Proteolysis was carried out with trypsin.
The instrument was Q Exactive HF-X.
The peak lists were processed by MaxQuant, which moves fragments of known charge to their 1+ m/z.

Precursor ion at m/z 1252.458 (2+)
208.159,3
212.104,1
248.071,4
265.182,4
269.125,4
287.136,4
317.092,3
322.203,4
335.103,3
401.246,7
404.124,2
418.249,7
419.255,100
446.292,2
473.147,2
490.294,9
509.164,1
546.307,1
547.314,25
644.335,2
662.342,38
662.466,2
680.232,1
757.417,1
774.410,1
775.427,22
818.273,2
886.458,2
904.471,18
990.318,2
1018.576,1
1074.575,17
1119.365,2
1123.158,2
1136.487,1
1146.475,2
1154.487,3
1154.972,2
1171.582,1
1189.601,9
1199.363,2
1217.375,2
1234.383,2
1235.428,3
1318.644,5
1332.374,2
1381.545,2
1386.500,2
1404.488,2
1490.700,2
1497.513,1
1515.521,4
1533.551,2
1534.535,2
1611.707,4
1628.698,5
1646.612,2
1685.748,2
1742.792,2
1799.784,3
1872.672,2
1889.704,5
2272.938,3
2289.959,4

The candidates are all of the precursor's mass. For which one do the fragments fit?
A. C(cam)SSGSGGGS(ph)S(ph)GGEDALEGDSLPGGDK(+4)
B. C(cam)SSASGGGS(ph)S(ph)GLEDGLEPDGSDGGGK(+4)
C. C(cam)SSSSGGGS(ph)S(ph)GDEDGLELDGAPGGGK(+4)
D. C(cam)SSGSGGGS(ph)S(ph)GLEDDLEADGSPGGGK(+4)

(C)
Number of matched b and y ions: 2 for A, 5 for B, 17 for C and 6 for D.

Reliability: 90%
Marked peaks:
208.159	y2
212.104	PGG internal
248.071	b2
265.182	y3
269.125	PGGG internal
317.092	b3-H2O
322.203	y4
335.103	b3
404.124	b4-H2O
419.255	y5
490.294	y6
509.164	b5
547.314	y7
644.335	y8-H2O
662.342	y8
680.232	b8
757.417	y9-H2O
775.427	y9
886.458	y10-H2O
904.471	y10
1074.575	y12
1171.582	y13-H2O
1189.601	y13
1318.644	y14
1332.374	b14-H3PO4
1490.700	y16